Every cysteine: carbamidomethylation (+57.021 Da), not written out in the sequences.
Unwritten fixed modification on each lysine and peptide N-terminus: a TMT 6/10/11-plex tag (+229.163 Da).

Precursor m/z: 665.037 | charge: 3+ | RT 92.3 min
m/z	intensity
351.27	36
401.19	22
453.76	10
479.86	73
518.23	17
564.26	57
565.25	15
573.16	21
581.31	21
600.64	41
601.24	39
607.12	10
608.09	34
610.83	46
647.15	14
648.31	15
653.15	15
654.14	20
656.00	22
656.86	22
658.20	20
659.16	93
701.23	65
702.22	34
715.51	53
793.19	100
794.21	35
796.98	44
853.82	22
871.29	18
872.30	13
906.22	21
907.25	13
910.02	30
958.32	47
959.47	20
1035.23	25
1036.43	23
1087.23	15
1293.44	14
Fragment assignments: 351.27 y5²⁺; 401.19 y3; 453.76 b6²⁺; 479.86 y8²⁺; 518.23 b7²⁺; 564.26 y4; 565.25 y4 13C; 581.31 b9-H2O²⁺; 600.64 y10²⁺; 607.12 b3; 647.15 b10²⁺; 658.20 y11²⁺; 659.16 precursor-H2O³⁺; 701.23 y5; 702.22 y5 13C; 715.51 b11²⁺; 793.19 b5; 794.21 b5 13C; 796.98 b12²⁺; 853.82 b13²⁺; 871.29 y7; 906.22 b6; 907.25 b6 13C; 910.02 b14²⁺; 958.32 y8; 959.47 y8 13C; 1035.23 b7; 1087.23 y9
Candidate sequences: {"LYTADLESGLHYLLR": 0.99}
PTMs: only the fixed ones
Monoisotopic mass: 1992.0883 Da
Matched intensity: 77%
Bonds covered: 11 of 14
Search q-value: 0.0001
Protein's organism: Mus musculus
Precursor neutral mass: 1992.089 Da
Order not fixed by the main ion series: L1-T3, G9-L10

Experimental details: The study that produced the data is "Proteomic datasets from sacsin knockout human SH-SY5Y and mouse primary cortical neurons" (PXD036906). Organism: Mus musculus. The digestion used trypsin. These are CID spectra. Fragment m/z values are accurate only to about 0.5.